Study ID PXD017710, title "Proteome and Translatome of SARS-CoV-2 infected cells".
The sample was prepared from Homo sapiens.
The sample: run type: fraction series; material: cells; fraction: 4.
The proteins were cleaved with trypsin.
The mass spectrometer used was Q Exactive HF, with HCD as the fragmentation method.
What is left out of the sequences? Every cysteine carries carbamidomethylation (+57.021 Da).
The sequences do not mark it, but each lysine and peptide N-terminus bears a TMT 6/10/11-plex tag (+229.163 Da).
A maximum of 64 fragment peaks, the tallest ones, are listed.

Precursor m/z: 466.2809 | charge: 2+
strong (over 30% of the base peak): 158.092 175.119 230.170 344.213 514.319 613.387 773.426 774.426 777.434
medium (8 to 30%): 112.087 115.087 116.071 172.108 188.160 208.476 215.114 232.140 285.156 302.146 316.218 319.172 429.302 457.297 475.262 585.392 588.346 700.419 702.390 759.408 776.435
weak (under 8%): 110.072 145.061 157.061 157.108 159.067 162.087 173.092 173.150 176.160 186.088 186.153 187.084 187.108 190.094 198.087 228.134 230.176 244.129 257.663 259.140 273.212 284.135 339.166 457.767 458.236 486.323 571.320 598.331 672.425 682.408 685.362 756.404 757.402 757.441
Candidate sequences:
1. NLGVSGR | 99%
Modified residues: only the fixed ones
Calculated mass: 930.5450 Da
Precursor error: +2.4 ppm
Bond coverage: 6 of 6
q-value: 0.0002
Taxon: Homo sapiens
Observed mass: 930.547 Da
Order not shown by the fragments: none
Identified fragments:
| m/z | ion |
|---|---|
| 112.087 | imm(R-NH3) |
| 145.061 | int(SG) |
| 157.108 | y1-H2O |
| 158.092 | y1-NH3 |
| 175.119 | y1 |
| 187.108 | int(VS) |
| 215.114 | y2-NH3 |
| 230.170 | cleaved tag |
| 232.140 | y2 |
| 244.129 | int(GVS) |
| 302.146 | y3-NH3 |
| 316.218 | a1 |
| 319.172 | y3 |
| 344.213 | b1 |
| 429.302 | a2 |
| 457.297 | b2 |
| 457.767 | p-NH3++ |
| 458.236 | y5-NH3 |
| 475.262 | y5 |
| 486.323 | a3 |
| 514.319 | b3 |
| 571.320 | y6-NH3 |
| 585.392 | a4 |
| 588.346 | y6 |
| 613.387 | b4 |
| 672.425 | a5 |
| 682.408 | b5-H2O |
| 700.419 | b5 |
| 757.441 | b6 |